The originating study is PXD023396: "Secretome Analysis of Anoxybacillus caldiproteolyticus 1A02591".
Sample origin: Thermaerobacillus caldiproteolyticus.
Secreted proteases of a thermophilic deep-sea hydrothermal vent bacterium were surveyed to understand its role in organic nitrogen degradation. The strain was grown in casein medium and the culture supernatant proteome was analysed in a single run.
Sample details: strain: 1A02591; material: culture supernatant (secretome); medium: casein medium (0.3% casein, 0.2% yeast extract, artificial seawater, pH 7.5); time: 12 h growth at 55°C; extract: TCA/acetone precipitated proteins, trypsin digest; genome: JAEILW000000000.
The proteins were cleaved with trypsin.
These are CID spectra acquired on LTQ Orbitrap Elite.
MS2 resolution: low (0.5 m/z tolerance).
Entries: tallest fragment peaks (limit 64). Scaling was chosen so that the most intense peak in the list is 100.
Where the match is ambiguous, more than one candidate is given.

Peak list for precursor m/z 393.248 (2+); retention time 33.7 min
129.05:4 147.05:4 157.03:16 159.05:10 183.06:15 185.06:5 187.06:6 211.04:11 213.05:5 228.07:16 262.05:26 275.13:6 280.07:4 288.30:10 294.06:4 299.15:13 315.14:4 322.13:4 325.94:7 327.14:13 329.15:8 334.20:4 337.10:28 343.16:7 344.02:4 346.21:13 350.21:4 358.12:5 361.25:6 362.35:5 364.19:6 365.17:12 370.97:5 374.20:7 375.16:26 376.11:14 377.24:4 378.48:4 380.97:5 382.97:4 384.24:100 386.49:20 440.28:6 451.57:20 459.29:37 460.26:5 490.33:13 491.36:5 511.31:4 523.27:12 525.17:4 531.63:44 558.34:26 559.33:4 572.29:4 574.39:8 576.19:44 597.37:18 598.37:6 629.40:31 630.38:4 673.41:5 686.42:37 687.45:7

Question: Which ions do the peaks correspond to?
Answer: 147.05 y1 +K, 275.13 y3 +GA, 346.21 y4 +A, 459.29 y5 +I, 558.34 y6 +V, 629.40 y7 +A, 686.42 y8 +G, 157.03 b2 +VG, 228.07 b3 +A, 327.14 b4 +V, 440.28 b5 +I, 511.31 b6 +A, 329.15 y4-NH3, 299.15 a4, 384.24 p-H2O 2+, 460.26 y5 isotope, 559.33 y6 isotope, 630.38 y7 isotope, 687.45 y8 isotope

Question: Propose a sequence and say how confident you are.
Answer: VGAVIAGAK [99%]

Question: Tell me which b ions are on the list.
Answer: b2, b3, b4, b5 and b6.

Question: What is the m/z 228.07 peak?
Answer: m/z 228.07 is assigned as b3, that is, the first 3 residues (VGA), charge 1+.